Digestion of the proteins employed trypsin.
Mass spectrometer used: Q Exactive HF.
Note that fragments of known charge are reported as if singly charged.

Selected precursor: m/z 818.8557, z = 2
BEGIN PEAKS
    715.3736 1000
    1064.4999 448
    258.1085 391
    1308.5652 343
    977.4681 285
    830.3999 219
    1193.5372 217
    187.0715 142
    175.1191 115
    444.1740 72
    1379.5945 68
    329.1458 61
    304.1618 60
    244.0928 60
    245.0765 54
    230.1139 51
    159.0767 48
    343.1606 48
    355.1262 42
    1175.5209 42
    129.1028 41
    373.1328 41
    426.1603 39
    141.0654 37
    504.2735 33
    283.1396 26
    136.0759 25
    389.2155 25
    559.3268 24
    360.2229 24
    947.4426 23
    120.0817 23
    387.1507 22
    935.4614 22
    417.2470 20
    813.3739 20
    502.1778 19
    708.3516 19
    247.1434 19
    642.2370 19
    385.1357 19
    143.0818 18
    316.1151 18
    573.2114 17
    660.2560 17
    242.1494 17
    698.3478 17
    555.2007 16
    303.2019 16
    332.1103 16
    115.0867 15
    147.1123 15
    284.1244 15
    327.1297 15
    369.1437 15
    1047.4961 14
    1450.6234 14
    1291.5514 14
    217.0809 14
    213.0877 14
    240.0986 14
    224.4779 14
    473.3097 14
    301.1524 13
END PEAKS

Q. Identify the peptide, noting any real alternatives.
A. ADAADESFDPNSIER, 99%

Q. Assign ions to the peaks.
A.
115.0867  int AA-CO
120.0817  immonium F
143.0818  int AA
159.0767  a2
175.1191  y1
187.0715  b2
213.0877  int DP
217.0809  int ES
230.1139  a3
240.0986  b3-H2O
245.0765  int DE
258.1085  b3
301.1524  a4
304.1618  y2
316.1151  int ADE
327.1297  int DPN
329.1458  b4
332.1103  int DES
373.1328  int DAAD
387.1507  int AADE
417.2470  y3
426.1603  b5-H2O
444.1740  b5
504.2735  y4
555.2007  b6-H2O
573.2114  b6
642.2370  b7-H2O
660.2560  b7
698.3478  y6-NH3
715.3736  y6
813.3739  y7-NH3
830.3999  y7
977.4681  y8
1064.4999  y9
1175.5209  y10-H2O
1193.5372  y10
1291.5514  y11-NH3
1308.5652  y11
1379.5945  y12
1450.6234  y13

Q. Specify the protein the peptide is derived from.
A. Electron transfer flavoprotein-ubiquinone oxidoreductase (SMACR_03404, A0A8S8ZU41), residues 78 to 92.

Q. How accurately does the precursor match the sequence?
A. A theoretical m/z of 818.8579 puts the error at -2.7 ppm.